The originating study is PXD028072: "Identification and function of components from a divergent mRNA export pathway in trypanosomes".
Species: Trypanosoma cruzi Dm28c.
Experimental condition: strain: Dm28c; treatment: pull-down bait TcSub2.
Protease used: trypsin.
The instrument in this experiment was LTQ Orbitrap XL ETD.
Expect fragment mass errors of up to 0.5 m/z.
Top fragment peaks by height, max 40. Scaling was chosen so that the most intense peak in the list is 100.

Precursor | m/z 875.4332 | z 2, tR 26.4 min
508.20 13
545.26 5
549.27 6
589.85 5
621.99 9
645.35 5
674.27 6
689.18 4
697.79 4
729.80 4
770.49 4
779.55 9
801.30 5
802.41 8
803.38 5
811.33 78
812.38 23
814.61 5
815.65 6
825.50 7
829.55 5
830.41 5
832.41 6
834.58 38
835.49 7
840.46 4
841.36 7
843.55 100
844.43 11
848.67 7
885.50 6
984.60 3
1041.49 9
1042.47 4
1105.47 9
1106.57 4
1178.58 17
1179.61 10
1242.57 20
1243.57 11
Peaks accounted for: y13++ = 811.33, y10 = 1242.57, b4 = 508.20, y10 isotope = 1243.57, y9 = 1105.47, y10++ = 621.99, y6 = 802.41, b5 = 645.35, y6 isotope = 803.38, y4 = 545.26, b7 = 801.30, y9 isotope = 1106.57, y12++ = 729.80
Candidates:
- KYTDHGVM(ox)KELQER	99%
Formula: C74H120N22O25S
Monoisotopic mass: 1748.8516 Da
Cleavages seen: 7 of 13
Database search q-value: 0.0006